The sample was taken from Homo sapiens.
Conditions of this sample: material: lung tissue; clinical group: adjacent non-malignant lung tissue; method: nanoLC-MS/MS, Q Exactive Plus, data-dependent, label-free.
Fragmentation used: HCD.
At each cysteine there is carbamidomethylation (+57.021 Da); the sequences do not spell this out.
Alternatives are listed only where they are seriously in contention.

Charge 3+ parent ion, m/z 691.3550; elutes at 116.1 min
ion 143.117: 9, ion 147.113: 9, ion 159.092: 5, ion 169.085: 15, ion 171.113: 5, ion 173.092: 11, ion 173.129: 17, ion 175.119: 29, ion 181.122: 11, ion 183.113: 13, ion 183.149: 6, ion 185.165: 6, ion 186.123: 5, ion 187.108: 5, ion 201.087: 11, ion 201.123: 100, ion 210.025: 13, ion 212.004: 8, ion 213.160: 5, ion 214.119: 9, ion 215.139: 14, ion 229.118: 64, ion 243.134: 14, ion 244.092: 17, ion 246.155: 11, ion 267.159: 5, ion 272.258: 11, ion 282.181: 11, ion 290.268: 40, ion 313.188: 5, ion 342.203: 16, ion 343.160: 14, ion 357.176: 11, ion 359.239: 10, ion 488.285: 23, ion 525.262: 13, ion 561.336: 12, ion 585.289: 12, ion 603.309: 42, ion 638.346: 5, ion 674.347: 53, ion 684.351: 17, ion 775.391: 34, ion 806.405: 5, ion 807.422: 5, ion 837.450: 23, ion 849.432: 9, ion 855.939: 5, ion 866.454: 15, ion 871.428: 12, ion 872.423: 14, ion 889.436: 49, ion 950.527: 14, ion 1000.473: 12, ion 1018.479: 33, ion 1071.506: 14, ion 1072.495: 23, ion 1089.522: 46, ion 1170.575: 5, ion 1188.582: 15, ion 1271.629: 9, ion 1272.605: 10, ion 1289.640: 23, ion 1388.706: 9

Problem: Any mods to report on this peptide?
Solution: The answer is no.

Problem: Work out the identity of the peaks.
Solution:
ion	m/z
y1 +R	175.119
y2 +A	246.155
y3 +L	359.239
y4 +E	488.285
y5 +D	603.309
y6 +A	674.347
y7 +T	775.391
y8 +N	889.436
y9 +E	1018.479
y10 +A	1089.522
y11 +V	1188.582
y12 +T	1289.640
y13 +V	1388.706
b2 +DL	229.118
b3 +I	342.203
b5 +EN	585.289
b6 +V	684.351
y8-H2O	871.428
y8-NH3	872.423
y9-H2O	1000.473
y10-H2O	1071.506
y10-NH3	1072.495
y11-H2O	1170.575
y12-H2O	1271.629
y12-NH3	1272.605
b8-H2O	866.454
a2	201.123
int(VA-CO)	143.117
int(VA)	171.113
int(TA)	173.092
int(NV-CO)	186.123
int(AE)	201.087
int(NV)	214.119
int(IE-CO)	215.139
int(IE)	243.134
int(EN)	244.092
int(NVV)	313.188
int(ENV)	343.160
int(IEN)	357.176

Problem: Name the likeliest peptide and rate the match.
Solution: DLIENVVTVAENTADELAR
Certainty: 0.99

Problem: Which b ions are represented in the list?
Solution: b2, b3, b5 and b6.